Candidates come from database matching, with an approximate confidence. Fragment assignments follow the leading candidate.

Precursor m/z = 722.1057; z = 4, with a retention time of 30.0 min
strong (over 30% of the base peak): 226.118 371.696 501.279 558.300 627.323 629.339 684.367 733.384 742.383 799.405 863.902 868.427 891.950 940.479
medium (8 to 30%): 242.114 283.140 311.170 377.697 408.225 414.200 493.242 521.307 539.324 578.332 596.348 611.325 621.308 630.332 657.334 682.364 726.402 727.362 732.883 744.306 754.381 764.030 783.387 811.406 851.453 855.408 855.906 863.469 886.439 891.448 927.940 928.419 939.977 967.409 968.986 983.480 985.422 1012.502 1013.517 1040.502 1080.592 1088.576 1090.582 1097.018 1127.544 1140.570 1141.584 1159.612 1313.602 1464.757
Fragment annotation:
501.279,y5
558.300,y6 +G
629.339,y7 +A
742.383,y8 +P[Oxidation]
371.696,y8^2
799.405,y9 +G
886.439,y10 +S
983.480,y11 +P
1040.502,y12 +G
1127.544,y13 +S
1313.602,y15 +GE
863.902,y19^2
927.940,y21^2 +GA
1097.018,y25^2
764.030,y26^3 +P
539.324,b6
596.348,b7 +G
863.469,b10 +PP[Oxidation]G
1088.576,b13 +PAG
1159.612,b14 +A
611.325,y7-H2O
868.427,y10-H2O
311.170,b4-H2O
408.225,b5-H2O
521.307,b6-H2O
578.332,b7-H2O
226.118,int(GPA)
242.114,int(GAP[Oxidation])
283.140,int(GPAG)
414.200,int(P[Oxidation]GDK)
493.242,int(PP[Oxidation]GPAG)
Potential peptides: {"GLTGPIGPP[Oxidation]GPAGAP[Oxidation]GDKGESGPSGP[Oxidation]AGPTGAR": "70%"}

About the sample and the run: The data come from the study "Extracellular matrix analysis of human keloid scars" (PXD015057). organism=Homo sapiens. The sample: material: dermis (de-epithelialized skin); extract: 4 M guanidine hydrochloride (integral ECM fraction). Proteins were digested with trypsin. Data acquired on Q Exactive.